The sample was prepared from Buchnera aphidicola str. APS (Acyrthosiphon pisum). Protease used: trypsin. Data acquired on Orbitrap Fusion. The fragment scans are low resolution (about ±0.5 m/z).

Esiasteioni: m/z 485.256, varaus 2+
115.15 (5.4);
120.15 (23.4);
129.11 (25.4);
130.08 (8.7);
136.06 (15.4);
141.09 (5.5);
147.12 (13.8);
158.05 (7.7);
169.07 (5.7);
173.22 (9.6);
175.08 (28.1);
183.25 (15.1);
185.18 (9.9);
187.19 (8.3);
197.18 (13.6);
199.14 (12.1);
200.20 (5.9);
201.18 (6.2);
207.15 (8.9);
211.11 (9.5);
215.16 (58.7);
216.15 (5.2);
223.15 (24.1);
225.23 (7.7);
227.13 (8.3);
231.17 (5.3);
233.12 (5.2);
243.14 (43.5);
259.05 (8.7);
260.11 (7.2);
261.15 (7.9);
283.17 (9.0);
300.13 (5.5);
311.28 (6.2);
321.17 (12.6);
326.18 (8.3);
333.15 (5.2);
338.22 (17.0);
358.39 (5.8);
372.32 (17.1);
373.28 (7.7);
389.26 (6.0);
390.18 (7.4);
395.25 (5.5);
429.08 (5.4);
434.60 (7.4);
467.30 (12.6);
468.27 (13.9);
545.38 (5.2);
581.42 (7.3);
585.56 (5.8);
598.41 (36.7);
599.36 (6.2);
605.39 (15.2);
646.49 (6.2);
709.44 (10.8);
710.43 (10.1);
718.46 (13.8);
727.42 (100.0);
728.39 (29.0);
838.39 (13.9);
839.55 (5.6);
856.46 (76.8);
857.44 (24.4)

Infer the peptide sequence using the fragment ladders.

For precursor m/z 485.256 and charge 2+: neutral mass 968.497 Da.

y ladder (C-terminus first), start = water + proton (19.018):
y1 175.08: +156.06 = R
y2 338.22: +163.14 = Y
y4 598.41: +260.19 = a gap consistent with E + M, or F + L/I, or L/I + M(+15.99), or P + Y
y5 727.42: +129.01 = E
y6 856.46: +129.04 = E
Gap from the last y ion to MH+: 113.04 = L/I

b series read N-terminus first; origin at a proton (1.007):
b2 243.14: +242.13 = a gap consistent with E + L/I, or K/Q + N
b3 372.32: +129.18 = E

These steps get as far as LEE[260.19 Da]YR, leaving the gaps open. Any L could be I.

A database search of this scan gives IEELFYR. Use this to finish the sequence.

LF accounts for the 260.19 gap (calc. 260.152).
Whole peptide: calculated 968.497 Da, measured 968.497.

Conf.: 99%
Annotated peaks: {"imm(F)": 120.15, "imm(Y)": 136.06, "y1-17": 158.05, "y1": 175.08, "a2": 215.16, "b2-18": 225.23, "b2": 243.14, "y2-17": 321.17, "y2": 338.22, "b3": 372.32, "b4-18 or y3-18": 467.30, "y3-17": 468.27, "y4-17": 581.42, "y4": 598.41, "y4 isotope": 599.36, "y5-18": 709.44, "y5": 727.42, "y5 isotope": 728.39, "y6": 856.46, "y6 isotope": 857.44}